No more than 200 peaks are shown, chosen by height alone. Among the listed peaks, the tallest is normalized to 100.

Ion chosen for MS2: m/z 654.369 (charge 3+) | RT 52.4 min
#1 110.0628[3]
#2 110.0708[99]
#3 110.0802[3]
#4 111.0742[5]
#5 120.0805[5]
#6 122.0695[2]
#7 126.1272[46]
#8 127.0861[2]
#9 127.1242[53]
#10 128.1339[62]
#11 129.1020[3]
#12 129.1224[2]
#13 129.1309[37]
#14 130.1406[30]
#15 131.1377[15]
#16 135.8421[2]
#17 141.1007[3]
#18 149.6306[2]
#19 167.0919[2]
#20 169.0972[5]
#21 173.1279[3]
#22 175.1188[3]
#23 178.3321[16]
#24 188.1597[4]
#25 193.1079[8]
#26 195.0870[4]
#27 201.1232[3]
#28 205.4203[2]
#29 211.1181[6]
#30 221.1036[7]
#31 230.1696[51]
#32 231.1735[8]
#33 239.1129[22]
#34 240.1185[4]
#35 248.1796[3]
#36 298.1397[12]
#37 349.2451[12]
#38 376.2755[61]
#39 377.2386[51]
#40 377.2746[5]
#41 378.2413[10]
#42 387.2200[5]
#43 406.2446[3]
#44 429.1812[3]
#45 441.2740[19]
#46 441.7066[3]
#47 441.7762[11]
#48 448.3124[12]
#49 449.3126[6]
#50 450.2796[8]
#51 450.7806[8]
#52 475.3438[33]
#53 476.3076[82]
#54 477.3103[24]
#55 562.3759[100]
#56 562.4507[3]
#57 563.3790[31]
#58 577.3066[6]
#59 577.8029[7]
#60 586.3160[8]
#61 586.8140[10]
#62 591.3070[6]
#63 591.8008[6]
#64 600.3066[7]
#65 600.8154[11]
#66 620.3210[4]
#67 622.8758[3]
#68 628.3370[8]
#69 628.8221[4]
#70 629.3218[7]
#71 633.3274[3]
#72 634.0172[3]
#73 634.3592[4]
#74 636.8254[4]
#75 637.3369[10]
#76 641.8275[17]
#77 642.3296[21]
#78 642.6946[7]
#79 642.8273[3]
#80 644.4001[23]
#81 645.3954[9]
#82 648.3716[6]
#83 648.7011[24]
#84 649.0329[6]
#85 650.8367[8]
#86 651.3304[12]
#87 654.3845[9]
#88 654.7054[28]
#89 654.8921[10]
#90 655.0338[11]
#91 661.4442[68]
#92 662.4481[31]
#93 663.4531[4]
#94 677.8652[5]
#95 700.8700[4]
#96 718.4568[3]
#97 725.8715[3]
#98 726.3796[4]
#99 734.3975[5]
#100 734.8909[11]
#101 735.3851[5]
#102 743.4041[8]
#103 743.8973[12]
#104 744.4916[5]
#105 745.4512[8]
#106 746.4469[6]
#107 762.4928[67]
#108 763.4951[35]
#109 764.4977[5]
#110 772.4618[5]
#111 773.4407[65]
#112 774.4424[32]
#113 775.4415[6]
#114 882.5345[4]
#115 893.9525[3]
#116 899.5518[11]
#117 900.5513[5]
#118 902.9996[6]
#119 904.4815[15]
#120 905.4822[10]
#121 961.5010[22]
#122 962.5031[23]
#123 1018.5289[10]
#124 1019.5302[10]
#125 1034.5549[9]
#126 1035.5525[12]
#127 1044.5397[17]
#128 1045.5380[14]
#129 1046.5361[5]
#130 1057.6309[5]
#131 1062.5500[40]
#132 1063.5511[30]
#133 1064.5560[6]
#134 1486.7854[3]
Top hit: [TMT6plex]-FVPAEMGTHTVSVK[TMT6plex]
Posterior probability: 0.99
Elemental formula: C83[13C]8H147N19[15N]2O24S | Theoretical neutral mass: 1960.0858 Da | Bonds covered: 12 of 13 | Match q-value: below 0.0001 | Protein: Filamin-A (FLNA, P21333) | Location: 2202-2215 | Species: Homo sapiens | Neutral mass: 1960.085 Da | Order taken from the database: P3-A4
Annotation: [(376.2755, "y(1)"), (475.3438, "y(2)"), (562.3759, "y(3)"), (661.4442, "y(4)"), (762.4928, "y(5)"), (899.5518, "y(6)"), (450.2796, "y(6)++"), (1057.6309, "y(8)"), (743.4041, "y(12)++"), (377.2386, "b(1)"), (476.3076, "b(2)"), (644.4001, "b(4)"), (773.4407, "b(5)"), (904.4815, "b(6)"), (961.5010, "b(7)"), (1062.5500, "b(8)"), (600.3066, "b(9)++"), (650.8367, "b(10)++"), (441.2740, "y(6)-H2O++"), (586.3160, "y(9)-NH3++"), (734.3975, "y(12)-H2O++"), (1044.5397, "b(8)-H2O"), (591.3070, "b(9)-H2O++"), (641.8275, "b(10)-H2O++"), (349.2451, "a(1)"), (448.3124, "a(2)"), (1034.5549, "a(8)"), (648.3716, "parent-H2O+++"), (141.1007, "PA-CO internal"), (169.0972, "PA internal"), (173.1279, "TV-CO internal"), (201.1232, "TV internal"), (211.1181, "TH-CO internal"), (221.1036, "TH-H2O internal"), (239.1129, "TH internal"), (298.1397, "PAE internal"), (429.1812, "PAEM internal"), (110.0708, "H immonium"), (120.0805, "F immonium"), (230.1696, "cleaved tag"), (126.1272, "reporter"), (127.1242, "reporter"), (128.1339, "reporter"), (129.1309, "reporter"), (130.1406, "reporter"), (131.1377, "reporter"), (111.0742, "H immonium isotope"), (231.1735, "cleaved tag isotope"), (240.1185, "TH internal isotope"), (378.2413, "b(1) isotope"), (441.7762, "y(6)-H2O++ isotope"), (449.3126, "a(2) isotope"), (450.7806, "y(6)++ isotope"), (477.3103, "b(2) isotope"), (563.3790, "y(3) isotope"), (586.8140, "y(9)-NH3++ isotope"), (642.3296, "b(10)-H2O++ isotope"), (642.8273, "b(10)-H2O++ 2nd isotope"), (662.4481, "y(4) isotope"), (663.4531, "y(4) 2nd isotope"), (763.4951, "y(5) isotope"), (764.4977, "y(5) 2nd isotope"), (774.4424, "b(5) isotope"), (775.4415, "b(5) 2nd isotope"), (900.5513, "y(6) isotope"), (905.4822, "b(6) isotope"), (962.5031, "b(7) isotope"), (1045.5380, "b(8)-H2O isotope"), (1046.5361, "b(8)-H2O 2nd isotope"), (1063.5511, "b(8) isotope"), (1064.5560, "b(8) 2nd isotope")]

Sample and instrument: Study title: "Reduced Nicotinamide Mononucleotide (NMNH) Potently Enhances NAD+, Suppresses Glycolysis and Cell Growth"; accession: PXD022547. Organism: Homo sapiens. The study tests whether reduced nicotinamide mononucleotide (NMNH) raises NAD+ and NADH more strongly than NMN and how it affects glycolysis, the TCA cycle and cell growth. Proteomics of human cultured cells treated with NMNH or control used TMT sixplex labelling, so each run holds a mix of conditions, apparently split into HPLC fractions. Proteins were cut into peptides with trypsin. Mass spectrometer: Orbitrap Fusion Lumos. Fragmentation method: HCD.